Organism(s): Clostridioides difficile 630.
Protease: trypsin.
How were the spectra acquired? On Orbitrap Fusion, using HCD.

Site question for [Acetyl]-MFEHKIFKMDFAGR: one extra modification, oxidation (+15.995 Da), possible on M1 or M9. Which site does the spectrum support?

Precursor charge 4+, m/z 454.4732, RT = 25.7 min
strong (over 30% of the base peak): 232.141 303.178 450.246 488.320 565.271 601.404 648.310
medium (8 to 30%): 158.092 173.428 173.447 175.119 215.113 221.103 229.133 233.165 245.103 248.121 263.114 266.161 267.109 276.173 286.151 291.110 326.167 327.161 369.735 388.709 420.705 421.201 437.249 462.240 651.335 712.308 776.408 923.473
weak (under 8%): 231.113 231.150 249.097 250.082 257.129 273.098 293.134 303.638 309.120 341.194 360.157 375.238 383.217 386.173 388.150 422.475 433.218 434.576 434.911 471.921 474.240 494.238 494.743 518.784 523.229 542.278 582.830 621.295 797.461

The observation of y(7)²⁺ at 420.705, y(8)²⁺ at 494.238 and y(6) at 712.308 is consistent with M9 and inconsistent with M1. M9 bears the modification, and the peptide is [Acetyl]-MFEHKIFKM[Oxidation]DFAGR.

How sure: very high
Fragment matches: [(175.119, "y(1)"), (232.141, "y(2)"), (303.178, "y(3)"), (450.246, "y(4)"), (565.271, "y(5)"), (712.308, "y(6)"), (420.705, "y(7)²⁺"), (494.238, "y(8)²⁺"), (158.092, "y(1)-NH3"), (215.113, "y(2)-NH3"), (286.151, "y(3)-NH3"), (433.218, "y(4)-NH3"), (648.310, "y(6)-CH4SO"), (776.408, "y(7)-CH4SO"), (388.709, "y(7)-CH4SO²⁺"), (923.473, "y(8)-CH4SO"), (462.240, "y(8)-CH4SO²⁺"), (293.134, "a(2)"), (494.743, "y(8)²⁺ isotope")]